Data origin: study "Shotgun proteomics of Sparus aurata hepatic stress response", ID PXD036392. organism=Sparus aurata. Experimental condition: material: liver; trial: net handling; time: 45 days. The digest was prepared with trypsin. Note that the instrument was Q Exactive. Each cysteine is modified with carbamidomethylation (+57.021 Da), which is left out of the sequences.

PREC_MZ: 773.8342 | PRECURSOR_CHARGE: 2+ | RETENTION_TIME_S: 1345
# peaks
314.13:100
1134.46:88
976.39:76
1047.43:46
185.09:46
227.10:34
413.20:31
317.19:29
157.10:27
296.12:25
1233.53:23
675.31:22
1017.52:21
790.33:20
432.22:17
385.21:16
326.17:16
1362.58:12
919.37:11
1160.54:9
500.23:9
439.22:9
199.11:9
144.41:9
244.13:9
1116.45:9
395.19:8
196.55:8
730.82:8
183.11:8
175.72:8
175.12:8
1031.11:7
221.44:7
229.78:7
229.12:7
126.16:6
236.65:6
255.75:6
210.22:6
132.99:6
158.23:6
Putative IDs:
- SPEVSAGEDQDDAAR (confidence 0.99)
Calculated monoisotopic mass: 1545.6543 Da
Intensity explained: 82%
Bond coverage: 11 of 14
Protein's organism: Sparus aurata
Precursor neutral mass: 1545.654 Da
Assignments:
157.10: a2
175.12: y1
185.09: b2
199.11: int(PE-CO)
227.10: int(PE)
229.12: int(EV)
296.12: b3-H2O
314.13: b3
317.19: y3
326.17: int(PEV)
385.21: a4
395.19: b4-H2O
413.20: b4
432.22: y4
500.23: b5
675.31: y6
790.33: y7
919.37: y8
976.39: y9
1047.43: y10
1116.45: y11-H2O
1134.46: y11
1233.53: y12
1362.58: y13